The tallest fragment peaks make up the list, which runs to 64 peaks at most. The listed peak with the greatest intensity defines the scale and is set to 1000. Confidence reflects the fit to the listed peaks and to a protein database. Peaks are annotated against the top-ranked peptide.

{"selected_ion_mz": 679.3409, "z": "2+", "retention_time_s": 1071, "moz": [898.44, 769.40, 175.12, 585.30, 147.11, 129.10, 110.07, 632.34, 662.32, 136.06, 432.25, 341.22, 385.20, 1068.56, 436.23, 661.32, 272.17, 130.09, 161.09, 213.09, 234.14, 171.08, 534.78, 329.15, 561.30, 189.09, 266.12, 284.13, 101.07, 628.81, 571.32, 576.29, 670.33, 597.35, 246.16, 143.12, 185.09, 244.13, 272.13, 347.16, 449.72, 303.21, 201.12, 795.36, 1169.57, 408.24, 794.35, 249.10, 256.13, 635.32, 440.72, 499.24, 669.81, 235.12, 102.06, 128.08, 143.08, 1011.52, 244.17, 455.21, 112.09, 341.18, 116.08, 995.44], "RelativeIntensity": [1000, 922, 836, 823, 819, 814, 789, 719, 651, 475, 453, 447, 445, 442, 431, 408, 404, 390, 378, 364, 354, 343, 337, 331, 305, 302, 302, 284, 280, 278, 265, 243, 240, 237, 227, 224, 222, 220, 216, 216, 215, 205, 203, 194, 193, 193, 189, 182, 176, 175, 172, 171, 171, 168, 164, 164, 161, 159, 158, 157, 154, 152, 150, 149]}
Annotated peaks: immonium E (102.06); immonium H (110.07); immonium R-NH3 (112.09); a_2 (161.09); b_2-H2O (171.08); y_1 (175.12); b_2 (189.09); y_2 (246.16); b_3-H2O (272.13); b_4-H2O (329.15); b_4 (347.16); y_6++ (385.20); y_3 (432.25); y_7-H2O++ (440.72); y_7++ (449.72); y_9++ (534.78); y_4 (561.30); y_10-H2O++ (576.29); y_10++ (585.30); y_11++ (628.81); y_5 (632.34); parent-H2O++ (670.33); y_6 (769.40); y_7 (898.44); y_8 (1011.52); y_9 (1068.56)
Sequence: TSTGIEHAEK(+58.01)AR [favoured]

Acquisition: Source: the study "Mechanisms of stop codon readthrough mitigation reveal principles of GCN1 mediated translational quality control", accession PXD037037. The study's record names Caenorhabditis elegans and Homo sapiens. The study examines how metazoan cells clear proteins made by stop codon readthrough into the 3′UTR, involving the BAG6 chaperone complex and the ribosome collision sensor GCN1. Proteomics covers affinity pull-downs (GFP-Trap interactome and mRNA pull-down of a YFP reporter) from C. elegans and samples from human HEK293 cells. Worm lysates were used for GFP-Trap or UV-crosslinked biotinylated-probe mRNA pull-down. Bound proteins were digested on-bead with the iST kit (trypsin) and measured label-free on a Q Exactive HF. Proteolytic enzyme: trypsin. Spectra were recorded on Q Exactive HF using HCD fragmentation.